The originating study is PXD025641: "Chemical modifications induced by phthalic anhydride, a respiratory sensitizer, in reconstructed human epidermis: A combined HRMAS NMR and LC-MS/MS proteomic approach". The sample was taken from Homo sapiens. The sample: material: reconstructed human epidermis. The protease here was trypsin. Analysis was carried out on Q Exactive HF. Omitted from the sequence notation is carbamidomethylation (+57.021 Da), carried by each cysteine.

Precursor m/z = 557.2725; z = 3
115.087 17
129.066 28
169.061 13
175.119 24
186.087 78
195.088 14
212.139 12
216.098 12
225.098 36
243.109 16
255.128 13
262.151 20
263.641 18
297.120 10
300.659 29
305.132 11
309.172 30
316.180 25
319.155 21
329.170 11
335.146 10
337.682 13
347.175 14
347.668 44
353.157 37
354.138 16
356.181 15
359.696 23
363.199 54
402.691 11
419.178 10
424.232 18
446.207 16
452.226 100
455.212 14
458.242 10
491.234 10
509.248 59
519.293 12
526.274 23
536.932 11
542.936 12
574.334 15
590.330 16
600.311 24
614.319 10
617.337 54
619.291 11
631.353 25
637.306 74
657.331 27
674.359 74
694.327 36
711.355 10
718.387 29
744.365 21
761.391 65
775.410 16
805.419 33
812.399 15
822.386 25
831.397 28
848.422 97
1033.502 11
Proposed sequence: HSQVGQGQSSGPR[Deamidated]TSR (prob. 0.90)
Modified residues: citrullination on R13; Molecular formula: C65H108N26O26; Theoretical neutral mass: 1668.7928 Da; Precursor error: +1.7 ppm; Bonds covered: 13 of 15; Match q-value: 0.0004; Species: Homo sapiens; Observed mass: 1668.796 Da
Fragment annotation: 175.119: y1, 186.087: int. GQ, 216.098: int. SQ, 225.098: b2, 243.109: int. GQG, 255.128: b5++, 262.151: y2, 300.659: y5-NH3++, 309.172: y5++, 319.155: b6++, 329.170: y6-NH3++, 335.146: b3-H2O, 337.682: y6++, 347.668: b7++, 353.157: b3, 363.199: y3, 402.691: b8-H2O++, 424.232: a4, 446.207: b9-H2O++, 452.226: b4, 455.212: b9++, 491.234: b5-H2O, 509.248: b5, 600.311: y5-NH3, 617.337: y5, 619.291: b6-H2O, 637.306: b6, 657.331: y6-NH3, 674.359: y6, 694.327: b7, 744.365: y7-NH3, 761.391: y7, 822.386: b8, 831.397: y8-NH3, 848.422: y8, 1033.502: y10